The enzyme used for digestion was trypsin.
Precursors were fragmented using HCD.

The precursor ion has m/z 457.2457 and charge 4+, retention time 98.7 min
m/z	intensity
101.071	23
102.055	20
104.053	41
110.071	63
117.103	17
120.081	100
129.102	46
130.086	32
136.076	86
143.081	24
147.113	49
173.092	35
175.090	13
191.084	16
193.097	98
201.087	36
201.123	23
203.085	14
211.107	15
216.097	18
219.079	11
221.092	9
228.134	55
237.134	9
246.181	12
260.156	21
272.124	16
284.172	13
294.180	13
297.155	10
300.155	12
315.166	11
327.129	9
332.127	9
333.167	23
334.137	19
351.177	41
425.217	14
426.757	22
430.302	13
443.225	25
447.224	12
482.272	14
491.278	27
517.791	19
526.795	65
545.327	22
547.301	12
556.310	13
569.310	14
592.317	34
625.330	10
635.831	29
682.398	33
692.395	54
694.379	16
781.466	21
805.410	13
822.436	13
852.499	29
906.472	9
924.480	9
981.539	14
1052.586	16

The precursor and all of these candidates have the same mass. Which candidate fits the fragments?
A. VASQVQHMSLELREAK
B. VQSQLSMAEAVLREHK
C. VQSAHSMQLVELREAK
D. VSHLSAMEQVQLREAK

B: VQSQLSMAEAVLREHK. Count of matched b and y ions: 1 for A, 17 for B, 3 for C and 2 for D.

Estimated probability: 99%
Marked peaks: {"526.80": "y9(2+)", "110.07": "H immonium", "228.13": "b2", "147.11": "y1", "129.10": "y1-18", "104.05": "M immonium", "201.09": "internal-AE", "173.09": "internal-AE-28", "592.32": "y10(2+)", "682.40": "y5", "130.09": "y1-17", "852.50": "y7", "635.83": "y11(2+)", "491.28": "y8(2+)", "443.23": "b4", "201.12": "internal-LS", "101.07": "Q immonium", "426.76": "y7(2+)", "781.47": "y6", "102.06": "E immonium", "517.79": "y9-18(2+)", "216.10": "internal-QS", "1052.59": "y9", "191.08": "internal-SM-28", "272.12": "internal-AEA", "211.11": "b2-17", "482.27": "y8-18(2+)", "569.31": "y4", "425.22": "b4-18", "981.54": "y8", "203.09": "internal-MA", "284.17": "y2", "175.09": "internal-MA-28", "556.31": "b5", "300.16": "internal-EAV", "219.08": "internal-SM", "315.17": "b3", "625.33": "b6-18", "297.16": "b3-18", "332.13": "internal-MAE"}